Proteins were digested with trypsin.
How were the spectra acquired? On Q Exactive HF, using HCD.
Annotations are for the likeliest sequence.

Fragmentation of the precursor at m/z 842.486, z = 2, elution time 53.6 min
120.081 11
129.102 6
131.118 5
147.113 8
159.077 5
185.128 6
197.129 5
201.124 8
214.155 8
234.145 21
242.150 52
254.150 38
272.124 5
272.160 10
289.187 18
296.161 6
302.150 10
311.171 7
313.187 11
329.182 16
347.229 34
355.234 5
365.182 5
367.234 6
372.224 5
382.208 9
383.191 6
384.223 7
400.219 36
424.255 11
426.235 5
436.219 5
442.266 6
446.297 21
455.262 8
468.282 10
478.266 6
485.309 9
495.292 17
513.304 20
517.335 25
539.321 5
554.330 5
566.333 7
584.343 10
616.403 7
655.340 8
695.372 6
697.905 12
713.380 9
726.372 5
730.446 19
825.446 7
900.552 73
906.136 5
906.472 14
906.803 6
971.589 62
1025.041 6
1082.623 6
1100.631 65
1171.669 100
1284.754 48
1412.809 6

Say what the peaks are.
1171.669 y12; 900.552 y9; 1100.631 y11; 971.589 y10; 242.150 LQ internal; 1284.754 y13; 254.150 b3-H2O; 400.219 b4; 347.229 y3; 517.335 y5; 234.145 y2; 446.297 y4; 513.304 b5; 730.446 y7; 495.292 b5-H2O; 329.182 SLQ internal; 697.905 y14-H2O²⁺; 313.187 QLA internal; 584.343 b6; 272.160 b3; 382.208 b4-H2O; 485.309 a5; 713.380 b7; 147.113 y1; 214.155 LQ-CO internal; 201.124 SL internal; 566.333 b6-H2O; 616.403 y6; 384.223 GLNV internal; 311.171 SLQ-H2O internal; 129.102 y1-H2O; 383.191 b4-NH3; 442.266 y9-NH3²⁺; 185.128 LA internal; 1082.623 y11-H2O; 695.372 b7-H2O; 1412.809 y14; 355.234 LQL internal; 159.077 b2; 372.224 a4; 272.124 AEA internal

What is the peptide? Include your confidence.
ASLQLAEAGLNVAVLSK
How sure: very strong
Other possibilities: -

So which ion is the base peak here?
mz=1171.669; ion=y12; description=the last 12 residues (AEAGLNVAVLSK), charge 1+

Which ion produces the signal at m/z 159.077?
Peak m/z 159.077 -> b2: the first 2 residues (AS), charge 1+.